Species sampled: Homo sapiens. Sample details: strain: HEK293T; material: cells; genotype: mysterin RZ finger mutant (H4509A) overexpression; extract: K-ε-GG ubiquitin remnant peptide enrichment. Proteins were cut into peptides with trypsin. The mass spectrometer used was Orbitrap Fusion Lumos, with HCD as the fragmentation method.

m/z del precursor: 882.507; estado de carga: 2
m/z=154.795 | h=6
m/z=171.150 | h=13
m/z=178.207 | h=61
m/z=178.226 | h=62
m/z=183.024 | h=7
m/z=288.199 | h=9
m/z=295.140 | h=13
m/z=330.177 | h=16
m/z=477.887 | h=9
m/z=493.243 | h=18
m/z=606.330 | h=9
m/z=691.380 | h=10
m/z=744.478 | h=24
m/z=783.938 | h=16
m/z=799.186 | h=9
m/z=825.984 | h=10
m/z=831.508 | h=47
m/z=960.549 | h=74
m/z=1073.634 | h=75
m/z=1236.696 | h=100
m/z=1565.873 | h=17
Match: VVSK(gg)YIESPVLFLR (confidence 0.99)
Modified residues: a diglycine remnant of ubiquitin on K4
Formula: C83H134N20O22
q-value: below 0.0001
Organism: Homo sapiens
Measured neutral mass: 1762.999 Da
Residues the ladder does not order: S3-K4, P9-F12, L13-R14
Ion assignments: 1236.696: y10, 1073.634: y9, 960.549: y8, 831.508: y7, 744.478: y6, 493.243: SK(gg)Y internal, 1565.873: y12, 330.177: SK(gg) internal, 171.150: a2, 691.380: b5, 288.199: y2